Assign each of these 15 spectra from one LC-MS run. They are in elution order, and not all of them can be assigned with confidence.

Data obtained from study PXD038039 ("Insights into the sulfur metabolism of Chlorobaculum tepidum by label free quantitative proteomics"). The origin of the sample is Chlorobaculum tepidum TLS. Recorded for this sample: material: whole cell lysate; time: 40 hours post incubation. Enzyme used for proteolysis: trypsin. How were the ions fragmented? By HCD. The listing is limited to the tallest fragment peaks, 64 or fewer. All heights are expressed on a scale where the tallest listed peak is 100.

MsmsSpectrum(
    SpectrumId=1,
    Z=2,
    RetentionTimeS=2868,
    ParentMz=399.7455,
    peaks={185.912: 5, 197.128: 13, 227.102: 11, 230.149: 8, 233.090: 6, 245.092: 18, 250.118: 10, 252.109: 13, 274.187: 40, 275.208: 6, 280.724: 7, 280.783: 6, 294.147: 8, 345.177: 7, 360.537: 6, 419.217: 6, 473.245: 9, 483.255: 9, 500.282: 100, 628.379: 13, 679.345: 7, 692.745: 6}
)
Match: not identified

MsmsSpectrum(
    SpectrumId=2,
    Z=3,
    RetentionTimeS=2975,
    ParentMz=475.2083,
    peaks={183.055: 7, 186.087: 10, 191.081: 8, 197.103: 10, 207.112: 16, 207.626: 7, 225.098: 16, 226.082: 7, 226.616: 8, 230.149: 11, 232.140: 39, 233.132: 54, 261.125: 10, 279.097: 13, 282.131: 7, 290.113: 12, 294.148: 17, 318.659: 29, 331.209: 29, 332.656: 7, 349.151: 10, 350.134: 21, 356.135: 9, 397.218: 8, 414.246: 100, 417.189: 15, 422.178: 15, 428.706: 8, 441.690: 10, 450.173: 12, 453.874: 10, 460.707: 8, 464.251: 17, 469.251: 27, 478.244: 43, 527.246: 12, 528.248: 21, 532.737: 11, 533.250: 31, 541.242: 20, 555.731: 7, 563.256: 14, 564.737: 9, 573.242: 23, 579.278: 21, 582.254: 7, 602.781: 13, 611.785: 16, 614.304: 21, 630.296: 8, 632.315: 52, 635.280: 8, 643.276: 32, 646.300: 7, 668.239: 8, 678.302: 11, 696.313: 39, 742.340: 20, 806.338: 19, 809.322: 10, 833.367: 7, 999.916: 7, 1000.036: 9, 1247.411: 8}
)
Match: no reliable match

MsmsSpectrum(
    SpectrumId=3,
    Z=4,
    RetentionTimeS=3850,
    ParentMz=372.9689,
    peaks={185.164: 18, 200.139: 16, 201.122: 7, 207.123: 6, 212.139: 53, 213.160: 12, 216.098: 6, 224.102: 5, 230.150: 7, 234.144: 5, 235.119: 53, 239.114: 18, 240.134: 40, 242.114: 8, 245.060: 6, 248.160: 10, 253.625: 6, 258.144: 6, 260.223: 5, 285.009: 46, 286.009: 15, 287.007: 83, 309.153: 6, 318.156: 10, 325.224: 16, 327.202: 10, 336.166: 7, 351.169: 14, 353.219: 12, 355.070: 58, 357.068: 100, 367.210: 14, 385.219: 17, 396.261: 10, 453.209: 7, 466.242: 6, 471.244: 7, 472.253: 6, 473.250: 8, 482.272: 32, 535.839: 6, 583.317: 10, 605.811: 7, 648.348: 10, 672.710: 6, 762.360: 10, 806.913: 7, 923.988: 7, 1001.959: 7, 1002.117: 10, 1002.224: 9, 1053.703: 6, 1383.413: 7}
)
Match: none found

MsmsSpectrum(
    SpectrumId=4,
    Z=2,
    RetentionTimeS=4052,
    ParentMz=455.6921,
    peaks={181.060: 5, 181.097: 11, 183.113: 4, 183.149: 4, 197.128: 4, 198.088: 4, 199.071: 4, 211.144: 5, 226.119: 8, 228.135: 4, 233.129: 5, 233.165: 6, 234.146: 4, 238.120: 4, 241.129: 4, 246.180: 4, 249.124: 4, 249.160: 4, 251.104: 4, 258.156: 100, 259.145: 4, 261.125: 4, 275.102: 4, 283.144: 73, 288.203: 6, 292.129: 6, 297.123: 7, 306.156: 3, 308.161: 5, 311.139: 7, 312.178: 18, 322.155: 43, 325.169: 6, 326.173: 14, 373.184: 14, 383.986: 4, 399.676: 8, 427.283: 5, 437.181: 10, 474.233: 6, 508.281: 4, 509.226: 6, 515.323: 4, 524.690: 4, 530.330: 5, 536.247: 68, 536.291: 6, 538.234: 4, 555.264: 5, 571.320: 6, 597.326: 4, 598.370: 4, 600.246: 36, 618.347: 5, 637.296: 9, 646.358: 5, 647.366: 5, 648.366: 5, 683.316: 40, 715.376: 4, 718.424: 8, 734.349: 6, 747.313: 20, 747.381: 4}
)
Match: no peptide assigned

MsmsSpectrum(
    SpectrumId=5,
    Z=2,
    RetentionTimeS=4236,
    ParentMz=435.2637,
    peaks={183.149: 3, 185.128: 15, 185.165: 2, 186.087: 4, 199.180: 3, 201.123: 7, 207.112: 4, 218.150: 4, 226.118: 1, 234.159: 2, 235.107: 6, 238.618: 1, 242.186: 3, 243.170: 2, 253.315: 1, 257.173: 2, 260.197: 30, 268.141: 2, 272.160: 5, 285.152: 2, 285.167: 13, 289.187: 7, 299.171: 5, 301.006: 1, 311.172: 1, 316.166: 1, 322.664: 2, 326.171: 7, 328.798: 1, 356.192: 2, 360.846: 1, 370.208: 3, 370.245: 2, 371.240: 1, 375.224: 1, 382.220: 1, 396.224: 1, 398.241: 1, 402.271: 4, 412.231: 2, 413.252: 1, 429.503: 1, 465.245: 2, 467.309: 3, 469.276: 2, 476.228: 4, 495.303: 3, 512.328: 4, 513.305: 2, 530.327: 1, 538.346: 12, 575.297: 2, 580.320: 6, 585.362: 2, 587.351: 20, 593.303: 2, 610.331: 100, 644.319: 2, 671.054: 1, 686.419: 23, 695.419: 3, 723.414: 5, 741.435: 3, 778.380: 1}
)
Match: no confident match
Part of the spectrum fits: ALVGQIAAK, 2+, precursor 435.77. Ions: 185.128 is b2 | 218.150 is y2 | 289.187 is y3 | 402.271 is y4 | 469.276 is b5 | 530.327 is y5 | 587.351 is y6 | 686.419 is y7

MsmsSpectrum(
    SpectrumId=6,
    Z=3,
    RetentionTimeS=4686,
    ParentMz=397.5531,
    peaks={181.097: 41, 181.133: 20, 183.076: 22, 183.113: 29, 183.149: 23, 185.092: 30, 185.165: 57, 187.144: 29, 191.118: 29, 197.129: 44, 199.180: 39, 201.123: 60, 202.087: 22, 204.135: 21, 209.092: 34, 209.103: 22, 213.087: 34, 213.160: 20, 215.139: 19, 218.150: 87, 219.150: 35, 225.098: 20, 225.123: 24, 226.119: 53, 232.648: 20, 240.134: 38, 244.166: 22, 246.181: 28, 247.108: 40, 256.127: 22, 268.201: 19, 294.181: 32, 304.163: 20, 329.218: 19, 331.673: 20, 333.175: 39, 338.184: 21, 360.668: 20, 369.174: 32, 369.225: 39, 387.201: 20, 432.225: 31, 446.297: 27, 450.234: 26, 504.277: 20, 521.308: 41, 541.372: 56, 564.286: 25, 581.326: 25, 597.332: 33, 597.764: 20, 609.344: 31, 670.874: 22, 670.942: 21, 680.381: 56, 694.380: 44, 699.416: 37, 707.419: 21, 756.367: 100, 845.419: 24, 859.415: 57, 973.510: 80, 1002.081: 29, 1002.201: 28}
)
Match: no reliable match

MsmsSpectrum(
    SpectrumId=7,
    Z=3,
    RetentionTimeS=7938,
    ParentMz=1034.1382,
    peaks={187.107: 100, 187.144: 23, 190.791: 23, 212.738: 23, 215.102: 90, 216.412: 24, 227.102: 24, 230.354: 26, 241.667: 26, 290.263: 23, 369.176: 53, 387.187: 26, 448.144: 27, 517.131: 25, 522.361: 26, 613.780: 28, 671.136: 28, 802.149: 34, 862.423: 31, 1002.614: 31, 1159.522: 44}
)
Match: DVATITDGPEEVNNYTEFGWGAASGEKDK (prob. 0.60)
Assigned peaks: 187.107 is a2 | 215.102 is b2 | 227.102 is PE internal | 369.176 is b4-H2O | 387.187 is b4 | 862.423 is y9

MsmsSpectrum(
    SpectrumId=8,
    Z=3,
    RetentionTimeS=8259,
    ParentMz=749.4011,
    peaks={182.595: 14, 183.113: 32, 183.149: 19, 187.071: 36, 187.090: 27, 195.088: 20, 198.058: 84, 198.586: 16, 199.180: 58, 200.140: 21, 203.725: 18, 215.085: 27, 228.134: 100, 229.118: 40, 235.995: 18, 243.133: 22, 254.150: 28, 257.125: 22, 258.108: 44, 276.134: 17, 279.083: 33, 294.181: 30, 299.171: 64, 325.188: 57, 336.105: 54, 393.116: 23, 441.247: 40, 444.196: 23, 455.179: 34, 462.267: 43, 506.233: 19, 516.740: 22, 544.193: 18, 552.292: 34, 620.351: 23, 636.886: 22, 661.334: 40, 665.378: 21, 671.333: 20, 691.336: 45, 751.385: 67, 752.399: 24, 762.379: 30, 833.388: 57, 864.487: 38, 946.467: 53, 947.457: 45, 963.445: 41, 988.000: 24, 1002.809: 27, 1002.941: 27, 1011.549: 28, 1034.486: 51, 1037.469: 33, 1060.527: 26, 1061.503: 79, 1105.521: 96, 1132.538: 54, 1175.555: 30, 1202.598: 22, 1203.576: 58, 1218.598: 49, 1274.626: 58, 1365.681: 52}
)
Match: none found

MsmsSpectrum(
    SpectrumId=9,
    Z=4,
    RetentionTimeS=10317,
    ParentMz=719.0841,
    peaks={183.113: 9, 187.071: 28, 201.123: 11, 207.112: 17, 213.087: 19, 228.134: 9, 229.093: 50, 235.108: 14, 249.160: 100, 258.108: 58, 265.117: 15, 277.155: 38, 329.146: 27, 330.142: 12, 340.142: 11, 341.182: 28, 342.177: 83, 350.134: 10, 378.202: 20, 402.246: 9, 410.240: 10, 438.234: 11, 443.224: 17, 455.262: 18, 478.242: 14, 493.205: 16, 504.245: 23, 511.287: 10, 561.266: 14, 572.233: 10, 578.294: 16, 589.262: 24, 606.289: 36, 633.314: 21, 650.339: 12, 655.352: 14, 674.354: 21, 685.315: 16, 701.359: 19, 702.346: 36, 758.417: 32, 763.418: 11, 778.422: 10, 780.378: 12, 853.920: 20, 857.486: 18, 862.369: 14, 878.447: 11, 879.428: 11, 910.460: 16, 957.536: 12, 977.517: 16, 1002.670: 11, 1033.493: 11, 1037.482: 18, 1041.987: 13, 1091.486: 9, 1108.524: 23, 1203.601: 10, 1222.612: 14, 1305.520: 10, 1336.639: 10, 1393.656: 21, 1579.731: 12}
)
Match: none found

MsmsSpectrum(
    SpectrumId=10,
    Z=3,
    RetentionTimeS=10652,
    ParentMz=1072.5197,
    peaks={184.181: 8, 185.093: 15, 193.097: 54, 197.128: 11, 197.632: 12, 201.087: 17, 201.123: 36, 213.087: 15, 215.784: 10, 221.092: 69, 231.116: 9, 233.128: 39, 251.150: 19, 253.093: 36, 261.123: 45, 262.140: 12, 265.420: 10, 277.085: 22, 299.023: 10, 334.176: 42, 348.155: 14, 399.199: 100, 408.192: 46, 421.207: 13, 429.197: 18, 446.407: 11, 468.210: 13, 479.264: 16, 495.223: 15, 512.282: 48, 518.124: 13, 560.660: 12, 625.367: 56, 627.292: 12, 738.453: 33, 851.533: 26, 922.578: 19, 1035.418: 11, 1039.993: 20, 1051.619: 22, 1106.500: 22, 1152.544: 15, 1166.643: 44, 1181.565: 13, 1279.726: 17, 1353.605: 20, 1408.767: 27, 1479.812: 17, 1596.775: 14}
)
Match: no peptide assigned
Part of the spectrum fits: GYLSPYFVTNSETM[Oxidation]EAELDEALILIHDK, 3+, precursor 1072.19. Ions: 221.092 is b2 | 262.140 is y2 | 334.176 is b3 | 399.199 is y3 | 421.207 is b4 | 512.282 is y4 | 625.367 is y5 | 738.453 is y6 | 851.533 is y7 | 922.578 is y8 | 1051.619 is y9 | 1166.643 is y10 | 1279.726 is y11 | 1408.767 is y12 | 1479.812 is y13

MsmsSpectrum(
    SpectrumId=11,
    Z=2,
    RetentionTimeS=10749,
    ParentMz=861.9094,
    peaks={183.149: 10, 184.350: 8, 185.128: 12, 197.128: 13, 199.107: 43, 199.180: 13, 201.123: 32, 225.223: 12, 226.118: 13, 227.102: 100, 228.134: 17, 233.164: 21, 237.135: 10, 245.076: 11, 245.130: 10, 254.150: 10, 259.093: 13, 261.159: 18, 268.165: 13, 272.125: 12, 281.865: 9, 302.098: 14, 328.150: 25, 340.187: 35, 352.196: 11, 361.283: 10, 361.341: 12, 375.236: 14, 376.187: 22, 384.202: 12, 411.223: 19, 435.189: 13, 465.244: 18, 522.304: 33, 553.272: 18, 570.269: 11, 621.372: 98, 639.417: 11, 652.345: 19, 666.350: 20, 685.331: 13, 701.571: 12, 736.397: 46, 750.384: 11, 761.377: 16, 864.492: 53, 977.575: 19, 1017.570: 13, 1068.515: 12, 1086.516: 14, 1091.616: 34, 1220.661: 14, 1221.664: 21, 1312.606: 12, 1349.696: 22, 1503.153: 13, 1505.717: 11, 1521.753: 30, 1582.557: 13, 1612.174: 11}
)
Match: IFDLMAEFAGYGFNK (prob. 0.40)
Assigned peaks: 233.164 is a2 | 261.159 is b2 | 376.187 is b3 | 465.244 is y4 | 685.331 is y6

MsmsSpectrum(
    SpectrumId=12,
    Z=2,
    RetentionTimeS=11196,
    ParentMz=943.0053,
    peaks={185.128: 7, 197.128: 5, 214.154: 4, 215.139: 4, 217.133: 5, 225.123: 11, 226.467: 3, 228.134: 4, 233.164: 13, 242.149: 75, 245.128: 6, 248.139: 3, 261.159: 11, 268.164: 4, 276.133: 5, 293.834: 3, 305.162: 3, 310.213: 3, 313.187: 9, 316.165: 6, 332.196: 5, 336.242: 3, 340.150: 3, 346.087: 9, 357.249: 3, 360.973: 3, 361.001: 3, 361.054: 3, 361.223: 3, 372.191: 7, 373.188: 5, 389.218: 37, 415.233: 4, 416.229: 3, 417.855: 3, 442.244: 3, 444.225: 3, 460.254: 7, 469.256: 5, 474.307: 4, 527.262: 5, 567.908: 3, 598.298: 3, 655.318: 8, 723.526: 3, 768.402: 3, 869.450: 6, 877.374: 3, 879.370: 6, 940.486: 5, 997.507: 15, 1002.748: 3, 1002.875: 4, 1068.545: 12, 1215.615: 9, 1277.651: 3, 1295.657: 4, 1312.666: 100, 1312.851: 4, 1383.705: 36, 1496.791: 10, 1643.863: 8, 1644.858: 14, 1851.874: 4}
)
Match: no confident match

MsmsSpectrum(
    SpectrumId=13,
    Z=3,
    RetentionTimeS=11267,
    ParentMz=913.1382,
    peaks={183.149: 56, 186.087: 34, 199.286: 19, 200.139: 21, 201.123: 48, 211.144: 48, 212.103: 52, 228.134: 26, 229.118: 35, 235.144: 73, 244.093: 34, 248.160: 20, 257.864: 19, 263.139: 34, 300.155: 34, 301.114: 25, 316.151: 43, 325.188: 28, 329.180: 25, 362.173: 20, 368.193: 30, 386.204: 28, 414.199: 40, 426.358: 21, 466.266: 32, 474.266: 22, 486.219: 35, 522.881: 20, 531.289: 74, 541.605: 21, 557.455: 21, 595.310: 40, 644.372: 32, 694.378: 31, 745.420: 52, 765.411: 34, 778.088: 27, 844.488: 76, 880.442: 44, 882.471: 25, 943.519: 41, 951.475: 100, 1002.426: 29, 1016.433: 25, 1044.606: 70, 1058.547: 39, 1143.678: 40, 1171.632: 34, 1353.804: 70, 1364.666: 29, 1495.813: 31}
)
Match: M[Oxidation]TSYKPEYLIPNLLDLVAEGEGLR (prob. 0.90)
Modifications: oxidation on M1; Precursor mass error: -4.3 ppm; Matched intensity: 14%; Bond coverage: 7 of 23; From protein: Schlafen AlbA-2 domain-containing protein (CT1393, Q4W543); Protein positions: 1-24
Assigned peaks: 474.266 is y4 | 531.289 is y5 | 943.519 is y9 | 1016.433 is b8 | 1058.547 is y10 | 1171.632 is y11 | 1495.813 is y14
Likely interfering peptide: YVSLDLGQLSANLGGADIADAVEAFTK, 3+, precursor 913.47. Ions: 248.160 is y2 | 263.139 is b2 | 466.266 is y4 | 595.310 is y5 | 694.378 is y6 | 765.411 is y7 | 880.442 is y8 | 951.475 is y9 | 1364.666 is y14

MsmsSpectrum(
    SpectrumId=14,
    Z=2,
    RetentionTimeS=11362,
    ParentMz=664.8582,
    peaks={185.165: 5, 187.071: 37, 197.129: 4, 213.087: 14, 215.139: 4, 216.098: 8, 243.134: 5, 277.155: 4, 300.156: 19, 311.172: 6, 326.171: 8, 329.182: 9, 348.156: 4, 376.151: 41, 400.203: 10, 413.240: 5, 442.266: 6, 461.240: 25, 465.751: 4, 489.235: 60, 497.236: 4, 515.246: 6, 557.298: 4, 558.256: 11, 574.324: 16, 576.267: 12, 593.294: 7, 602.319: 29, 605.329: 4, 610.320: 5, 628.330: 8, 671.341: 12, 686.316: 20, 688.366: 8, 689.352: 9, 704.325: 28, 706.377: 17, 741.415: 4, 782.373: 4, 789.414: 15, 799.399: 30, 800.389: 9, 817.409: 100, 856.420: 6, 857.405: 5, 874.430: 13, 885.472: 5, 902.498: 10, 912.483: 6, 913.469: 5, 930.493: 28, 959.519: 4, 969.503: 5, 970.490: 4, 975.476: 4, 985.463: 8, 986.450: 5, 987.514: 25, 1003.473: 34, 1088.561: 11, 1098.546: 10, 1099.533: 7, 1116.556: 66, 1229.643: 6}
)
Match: not identified

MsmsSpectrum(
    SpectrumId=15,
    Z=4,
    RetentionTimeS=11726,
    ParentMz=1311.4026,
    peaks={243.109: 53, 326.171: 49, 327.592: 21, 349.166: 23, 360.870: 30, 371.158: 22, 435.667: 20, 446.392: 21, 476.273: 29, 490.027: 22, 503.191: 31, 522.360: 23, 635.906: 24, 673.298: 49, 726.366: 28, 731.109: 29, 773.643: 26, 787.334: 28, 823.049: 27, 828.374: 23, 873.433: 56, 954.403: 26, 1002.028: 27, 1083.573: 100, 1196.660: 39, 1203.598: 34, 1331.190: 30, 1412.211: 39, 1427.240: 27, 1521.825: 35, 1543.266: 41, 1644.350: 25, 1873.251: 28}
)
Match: no peptide assigned